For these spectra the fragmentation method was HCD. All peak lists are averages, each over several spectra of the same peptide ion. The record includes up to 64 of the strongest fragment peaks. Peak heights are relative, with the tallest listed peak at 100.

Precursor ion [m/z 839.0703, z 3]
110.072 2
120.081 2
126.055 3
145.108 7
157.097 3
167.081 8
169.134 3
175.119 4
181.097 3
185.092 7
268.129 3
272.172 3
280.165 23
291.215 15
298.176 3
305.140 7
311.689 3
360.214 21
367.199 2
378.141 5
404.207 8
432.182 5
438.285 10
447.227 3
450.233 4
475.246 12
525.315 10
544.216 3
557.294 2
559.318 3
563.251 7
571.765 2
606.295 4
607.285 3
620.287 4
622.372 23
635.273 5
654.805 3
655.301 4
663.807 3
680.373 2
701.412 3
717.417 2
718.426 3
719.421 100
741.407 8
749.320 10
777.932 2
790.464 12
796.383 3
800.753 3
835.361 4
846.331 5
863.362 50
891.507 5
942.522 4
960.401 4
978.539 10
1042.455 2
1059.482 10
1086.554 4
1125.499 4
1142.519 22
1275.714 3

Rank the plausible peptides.
* (itraq4)-C(cam)VAC(cam)NNPVT(ph)PSLSTAPPSFK(itraq4) (0.99)

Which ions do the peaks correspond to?
y1 (291.215) | y2 (438.285) | y3 (525.315) | y4 (622.372) | y4 2+ (311.689) | y5 (719.421) | y5 2+ (360.214) | y6 (790.464) | y7 (891.507) | y8 (978.539) | y11 (1275.714) | b1 (305.140) | b2 (404.207) | b3 (475.246) | b4 (635.273) | b5 (749.320) | b6 (863.362) | b8 (1059.482) | y5-H2O (701.412) | y14-H3PO4 2+ (777.932) | b6-NH3 (846.331) | b8-NH3 (1042.455) | b9-H3PO4 (1142.519) | a4 (607.285) | a6 (835.361) | int. PS-CO (157.097) | int. PS-H2O (167.081) | int. PS (185.092) | int. PSL-H2O (280.165) | int. PSL (298.176) | int. TAPP (367.199) | int. PVT(ph) (378.141) | int. PSLSTA (557.294) | imm. F (120.081) | tag ion (145.108)

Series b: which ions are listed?
b1, b2, b3, b4, b5, b6 and b8.

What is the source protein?
E3 SUMO-protein ligase RanBP2 (Ranbp2, Q9ERU9), residues 1518 to 1537.

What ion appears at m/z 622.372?
Ion y4 is the peak at m/z 622.372: the last 4 residues (PSFK), charge 1+.

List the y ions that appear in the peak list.
y1, y2, y3, y4, y5, y6, y7, y8 and y11.